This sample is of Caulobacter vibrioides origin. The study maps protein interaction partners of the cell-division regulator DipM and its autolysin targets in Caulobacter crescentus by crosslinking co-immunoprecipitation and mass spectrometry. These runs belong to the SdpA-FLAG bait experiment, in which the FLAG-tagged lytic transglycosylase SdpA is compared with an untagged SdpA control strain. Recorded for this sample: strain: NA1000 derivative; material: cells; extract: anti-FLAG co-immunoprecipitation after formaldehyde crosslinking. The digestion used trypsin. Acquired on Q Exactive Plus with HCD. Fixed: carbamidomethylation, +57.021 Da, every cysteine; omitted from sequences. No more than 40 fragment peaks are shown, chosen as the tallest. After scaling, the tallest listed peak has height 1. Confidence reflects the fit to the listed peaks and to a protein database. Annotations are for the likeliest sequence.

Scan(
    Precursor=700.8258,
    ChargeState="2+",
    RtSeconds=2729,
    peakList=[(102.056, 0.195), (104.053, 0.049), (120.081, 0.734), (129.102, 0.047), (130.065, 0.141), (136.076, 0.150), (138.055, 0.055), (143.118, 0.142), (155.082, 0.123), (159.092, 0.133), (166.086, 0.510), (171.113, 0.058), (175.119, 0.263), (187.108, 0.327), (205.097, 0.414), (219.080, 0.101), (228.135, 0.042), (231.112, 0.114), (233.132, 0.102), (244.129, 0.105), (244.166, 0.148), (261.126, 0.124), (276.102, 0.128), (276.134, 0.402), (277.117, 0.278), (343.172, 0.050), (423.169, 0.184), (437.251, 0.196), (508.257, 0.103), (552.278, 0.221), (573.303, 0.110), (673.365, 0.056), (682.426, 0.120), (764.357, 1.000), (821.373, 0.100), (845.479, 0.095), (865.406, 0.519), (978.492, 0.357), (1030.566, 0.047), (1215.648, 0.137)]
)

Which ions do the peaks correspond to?
M immonium at 104.053, F immonium at 120.081, Y immonium at 136.076, y1+ at 175.119, b2+ at 205.097, int(AM[+15.9949]) at 219.080, int(M[+15.9949]L-CO) at 233.132, int(M[+15.9949]L) at 261.126, int(GAM[+15.9949]) at 276.102, b3+ at 276.134, b4+ at 423.169, y3+ at 437.251, y4+ at 552.278, b6-CH4SO+ at 573.303, y6+ at 764.357, y7+ at 865.406, y8+ at 978.492

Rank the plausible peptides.
FGAM[+15.9949]LTPDDYVR
Assignment confidence: 90%
Also possible: none found

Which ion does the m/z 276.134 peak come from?
The ion b3+ gives the peak at m/z 276.134; it corresponds to the first 3 residues (FGA), charge 1+.

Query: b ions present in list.
b2, b3 and b4.

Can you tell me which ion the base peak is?
The m/z 764.357 peak is y6+, meaning the last 6 residues (PDDYVR), charge 1+.